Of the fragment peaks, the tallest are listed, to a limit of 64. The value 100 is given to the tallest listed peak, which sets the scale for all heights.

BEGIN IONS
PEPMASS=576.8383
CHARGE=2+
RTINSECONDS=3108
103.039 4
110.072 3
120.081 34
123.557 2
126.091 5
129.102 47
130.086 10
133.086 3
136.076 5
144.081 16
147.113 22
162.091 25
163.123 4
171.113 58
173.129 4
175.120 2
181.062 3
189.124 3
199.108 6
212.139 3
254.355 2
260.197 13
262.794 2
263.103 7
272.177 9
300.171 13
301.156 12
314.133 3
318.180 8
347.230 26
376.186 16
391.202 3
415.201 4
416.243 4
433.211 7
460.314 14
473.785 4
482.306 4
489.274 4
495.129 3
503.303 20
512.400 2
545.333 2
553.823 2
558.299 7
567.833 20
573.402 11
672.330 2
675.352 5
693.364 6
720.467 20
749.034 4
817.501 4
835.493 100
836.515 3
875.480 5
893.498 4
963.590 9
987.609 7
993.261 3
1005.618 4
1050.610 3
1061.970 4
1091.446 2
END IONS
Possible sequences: {"(ac)-FKDFLLSLK": 0.99}
Modified residues: acetylation on the N-terminus; Elemental formula: C57H89N11O14; Monoisotopic mass: 1151.6590 Da; Mass error: +2.6 ppm; Intensity explained: 66%; Backbone bonds with an ion: 8 of 8; Protein match: Kinectin (KTN1, Q86UP2); Organism: Homo sapiens; Order not fixed by the main ion series: none
Fragment assignments: y7 = 835.493; y1-18 = 129.102; immonium F = 120.081; y3 = 347.230; a1 = 162.091; y1 = 147.113; parent-18^2 = 567.833; y6 = 720.467; int(DFL) = 376.186; y4 = 460.314; y2 = 260.197; b2-18 = 300.171; b2-17 = 301.156; y5 = 573.402; y1-17 = 130.086; y8 = 963.590; b2 = 318.180; b3 = 433.211; int(DF) = 263.103; b5 = 693.364; b5-18 = 675.352; b3-18 = 415.201; y8-17^2 = 473.785; int(DFLL) = 489.274

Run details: Organism: Homo sapiens. For digestion, trypsin was used. Fragmentation technique: HCD.